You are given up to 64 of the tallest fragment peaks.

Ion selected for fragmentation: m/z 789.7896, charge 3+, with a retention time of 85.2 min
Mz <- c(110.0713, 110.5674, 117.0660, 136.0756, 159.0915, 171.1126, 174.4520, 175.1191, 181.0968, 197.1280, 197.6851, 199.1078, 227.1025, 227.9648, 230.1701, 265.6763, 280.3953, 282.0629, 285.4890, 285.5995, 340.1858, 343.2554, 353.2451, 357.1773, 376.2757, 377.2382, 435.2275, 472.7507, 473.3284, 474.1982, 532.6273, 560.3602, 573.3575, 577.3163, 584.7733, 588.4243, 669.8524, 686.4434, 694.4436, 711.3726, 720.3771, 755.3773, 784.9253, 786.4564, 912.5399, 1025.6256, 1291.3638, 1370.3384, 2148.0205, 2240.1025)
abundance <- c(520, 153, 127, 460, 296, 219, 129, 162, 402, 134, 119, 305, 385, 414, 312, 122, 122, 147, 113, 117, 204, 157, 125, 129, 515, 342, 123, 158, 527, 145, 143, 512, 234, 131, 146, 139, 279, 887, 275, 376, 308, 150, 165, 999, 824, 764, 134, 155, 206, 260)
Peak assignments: whole tag at 230.1701, internal LPE at 340.1858, internal PTAS at 357.1773, y(1) at 376.2757, b(1) at 377.2382, y(2) at 473.3284, y(3) at 560.3602, b(3) at 573.3575, b(4) at 686.4434, y(5) at 786.4564, b(6) at 912.5399, b(7) at 1025.6256
Rank 1: [+229.1629]-FPVLPEIPTASSLPESPK[+229.1629] (99%)
Elemental formula: C105[13C]8H181N21[15N]2O31
Explained intensity: 44%
Bond coverage: 9 of 17
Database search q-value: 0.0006
Residues the ladder does not order: P2-V3, P5-E6, P8-L13, P14-E15

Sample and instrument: The sample was prepared from Drosophila melanogaster. Sample conditions: material: embryos; time: 18-24 h after egg laying; extract: anti-HA immunoprecipitation; mixed conditions: BRWD3-HA IP and Oregon-R control IP, 3 replicates each. Proteins were digested with trypsin. Instrument and fragmentation method: Orbitrap Fusion, HCD.